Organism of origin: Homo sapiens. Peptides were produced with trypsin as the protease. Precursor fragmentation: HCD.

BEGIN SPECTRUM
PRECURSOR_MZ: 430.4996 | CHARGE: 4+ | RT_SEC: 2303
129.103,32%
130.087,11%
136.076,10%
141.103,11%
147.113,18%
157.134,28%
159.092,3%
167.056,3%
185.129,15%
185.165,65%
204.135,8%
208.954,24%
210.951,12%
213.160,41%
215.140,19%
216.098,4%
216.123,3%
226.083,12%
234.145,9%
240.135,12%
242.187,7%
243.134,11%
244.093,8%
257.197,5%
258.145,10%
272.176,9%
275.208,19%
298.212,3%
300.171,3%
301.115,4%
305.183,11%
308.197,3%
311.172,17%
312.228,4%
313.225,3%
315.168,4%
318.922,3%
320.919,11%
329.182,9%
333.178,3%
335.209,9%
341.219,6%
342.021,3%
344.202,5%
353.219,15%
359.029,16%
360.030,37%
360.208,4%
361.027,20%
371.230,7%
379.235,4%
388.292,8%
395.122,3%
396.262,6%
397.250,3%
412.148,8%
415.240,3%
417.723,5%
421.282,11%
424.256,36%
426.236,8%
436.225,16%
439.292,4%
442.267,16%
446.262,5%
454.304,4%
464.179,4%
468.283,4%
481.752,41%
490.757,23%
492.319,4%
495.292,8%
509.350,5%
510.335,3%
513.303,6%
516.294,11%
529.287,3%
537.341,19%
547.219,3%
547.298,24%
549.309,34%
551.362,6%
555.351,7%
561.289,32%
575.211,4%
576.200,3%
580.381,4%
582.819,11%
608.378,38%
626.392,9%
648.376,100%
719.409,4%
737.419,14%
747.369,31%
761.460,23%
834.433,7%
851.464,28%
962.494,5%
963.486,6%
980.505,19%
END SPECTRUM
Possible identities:
* EKLALALENEGYIKK 0.99
Calculated mass: 1717.9614 Da | Mass error: +4.6 ppm | Matched intensity: 39% | Backbone bonds with an ion: 13 of 14 | Measured neutral mass: 1717.969 Da
What each peak is:
- y1-H2O, 129.10
- y1-NH3, 130.09
- imm Y, 136.08
- y1, 147.11
- b2-H2O, 240.14
- y2-H2O, 257.20
- b2, 258.15
- y2, 275.21
- int. LAL, 298.21
- int. NEG, 301.12
- b6-NH3++, 305.18
- int. KLA, 313.23
- b3-H2O, 353.22
- y6-H2O++, 360.21
- b3, 371.23
- y3, 388.29
- y7-NH3++, 417.72
- b4-H2O, 424.26
- y7++, 426.24
- b4, 442.27
- int. NEGY, 464.18
- y8-H2O++, 481.75
- y8++, 490.76
- b5-H2O, 537.34
- y9++, 547.30
- y4, 551.36
- b5, 555.35
- y10++, 582.82
- y5, 608.38
- b6, 626.39
- y6-H2O, 719.41
- y6, 737.42
- y7-NH3, 834.43
- y7, 851.46
- y8-H2O, 962.49
- y8-NH3, 963.49
- y8, 980.51
Probably co-isolated: VLVLMASK (2+), giving b2 213.16, y2 234.15, b3 312.23, y4 436.23, y5 549.31, y6 648.38, y7 761.46